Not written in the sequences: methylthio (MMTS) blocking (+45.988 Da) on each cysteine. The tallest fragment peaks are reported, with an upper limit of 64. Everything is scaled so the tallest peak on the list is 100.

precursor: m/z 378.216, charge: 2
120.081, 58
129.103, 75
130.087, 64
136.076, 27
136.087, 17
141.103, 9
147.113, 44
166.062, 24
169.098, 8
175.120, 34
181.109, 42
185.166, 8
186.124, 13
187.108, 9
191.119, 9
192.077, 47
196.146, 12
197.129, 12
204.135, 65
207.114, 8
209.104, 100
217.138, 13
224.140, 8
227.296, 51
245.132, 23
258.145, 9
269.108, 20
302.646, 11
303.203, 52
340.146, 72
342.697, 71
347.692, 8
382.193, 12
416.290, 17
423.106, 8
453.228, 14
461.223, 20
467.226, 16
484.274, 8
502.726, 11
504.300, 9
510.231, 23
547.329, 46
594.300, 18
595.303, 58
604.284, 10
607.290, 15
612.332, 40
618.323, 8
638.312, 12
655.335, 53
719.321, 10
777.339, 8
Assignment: AHMIVGK
Confidence: 99%
Next best: none close
Calculated monoisotopic mass: 754.4160 Da
Explained intensity: 52%
Cleavages seen: 6 of 6
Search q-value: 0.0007
Observed mass: 754.417 Da
Order not shown by the fragments: none
What each peak is:
| m/z | ion |
|---|---|
| 129.103 | y1-H2O+ |
| 130.087 | y1-NH3+ |
| 147.113 | y1+ |
| 181.109 | a2+ |
| 186.124 | y2-H2O+ |
| 187.108 | y2-NH3+ |
| 204.135 | y2+ |
| 209.104 | b2+ |
| 217.138 | MI-CO internal |
| 245.132 | MI internal |
| 269.108 | HM internal |
| 303.203 | y3+ |
| 340.146 | b3+ |
| 342.697 | y6++ |
| 382.193 | HMI internal |
| 416.290 | y4+ |
| 453.228 | b4+ |
| 547.329 | y5+ |

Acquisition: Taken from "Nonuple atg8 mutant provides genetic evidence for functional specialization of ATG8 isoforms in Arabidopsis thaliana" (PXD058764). Origin (species): Arabidopsis thaliana. Experimental condition: strain: Col-0; material: seedlings, 7-day-old; extract: streptavidin pull-down of biotinylated proteins, on-bead trypsin digest. Enzyme used for proteolysis: trypsin. MS2 spectra: HCD, acquired on Orbitrap Exploris 480.